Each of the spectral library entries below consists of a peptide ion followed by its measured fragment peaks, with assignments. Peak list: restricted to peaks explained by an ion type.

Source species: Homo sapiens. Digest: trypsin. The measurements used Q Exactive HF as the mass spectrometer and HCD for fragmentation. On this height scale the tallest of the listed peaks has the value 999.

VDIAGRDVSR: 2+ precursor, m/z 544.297
	86.097 ... 278 = immonium L/I
	112.087 ... 47 = immonium R-NH3
	157.134 ... 37 = internal-IA-CO
	158.093 ... 44 = y1-NH3
	175.119 ... 344 = y1
	185.129 ... 32 = internal-IA
	187.108 ... 36 = a2
	215.103 ... 68 = b2
	328.187 ... 36 = b3
	361.221 ... 177 = y3
	380.708 ... 27 = y7 2+
	428.243 ... 22 = y8-H2O 2+
	428.737 ... 37 = y8-NH3 2+
	437.249 ... 999 = y8 2+
	476.247 ... 27 = y4
	494.764 ... 58 = y9 2+
	535.293 ... 97 = parent-H2O 2+
	612.348 ... 22 = b6
	672.344 ... 107 = y6-NH3
	727.375 ... 133 = b7
	743.381 ... 148 = y7-NH3
	856.462 ... 45 = y8-NH3
	913.475 ... 32 = b9
	971.486 ... 42 = y9-NH3
Certainty: 0.99

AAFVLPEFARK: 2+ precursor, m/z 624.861
	102.056 ... 31 = immonium E
	115.087 ... 45 = a2
	120.081 ... 401 = immonium F
	129.103 ... 103 = y1-H2O
	130.087 ... 29 = y1-NH3
	143.083 ... 35 = b2
	147.114 ... 46 = y1
	185.166 ... 69 = internal-VL-CO
	213.161 ... 33 = internal-VL
	219.150 ... 97 = internal-FV-CO
	247.145 ... 86 = internal-FV
	290.151 ... 444 = b3
	318.183 ... 49 = internal-AFV
	361.225 ... 146 = a4
	374.212 ... 113 = y6 2+
	389.219 ... 200 = b4
	430.756 ... 52 = y7 2+
	431.265 ... 28 = internal-AFVL
	457.283 ... 36 = internal-FVLP
	474.312 ... 26 = a5
	502.306 ... 26 = b5
	521.320 ... 53 = y4
	730.391 ... 49 = y6-NH3
	747.417 ... 999 = y6
	860.502 ... 359 = y7
	959.571 ... 138 = y8
	1106.645 ... 39 = y9
Certainty: 0.99

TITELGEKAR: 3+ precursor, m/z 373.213
	84.045 ... 94 = immonium E-H2O
	84.082 ... 299 = immonium K-NH3
	86.097 ... 929 = immonium L/I
	102.056 ... 42 = immonium E
	175.120 ... 304 = y1
	187.145 ... 999 = a2
	197.129 ... 54 = b2-H2O
	203.103 ... 278 = internal-TE-CO
	215.140 ... 140 = b2
	231.098 ... 342 = internal-TE
	246.156 ... 63 = y2
	280.662 ... 48 = y5 2+
	337.204 ... 262 = y6 2+
	392.721 ... 83 = y7-H2O 2+
	401.725 ... 64 = y7 2+
	452.249 ... 320 = y8 2+
	503.294 ... 45 = y4
	560.317 ... 390 = y5
	673.401 ... 429 = y6
	802.439 ... 62 = y7
Certainty: 0.99

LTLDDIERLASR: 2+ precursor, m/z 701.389
	112.087 ... 73 = immonium R-NH3
	175.119 ... 453 = y1
	187.144 ... 242 = a2
	197.129 ... 112 = b2-H2O
	215.140 ... 219 = b2
	229.118 ... 71 = internal-LD
	262.151 ... 70 = y2
	310.213 ... 78 = b3-H2O
	333.189 ... 51 = y3
	344.145 ... 57 = internal-LDD
	422.754 ... 752 = y7 2+
	446.273 ... 131 = y4
	480.268 ... 999 = y8 2+
	537.778 ... 63 = y9 2+
	558.278 ... 67 = b5
	585.346 ... 89 = y5-NH3
	594.324 ... 103 = y10 2+
	602.374 ... 105 = y5
	644.851 ... 113 = y11 2+
	671.355 ... 83 = b6
	692.385 ... 552 = parent-H2O 2+
	714.392 ... 175 = y6-NH3
	827.471 ... 84 = y7-NH3
	1057.531 ... 251 = y9-NH3
	1170.618 ... 206 = y10-NH3
	1227.665 ... 113 = b11
Certainty: 0.99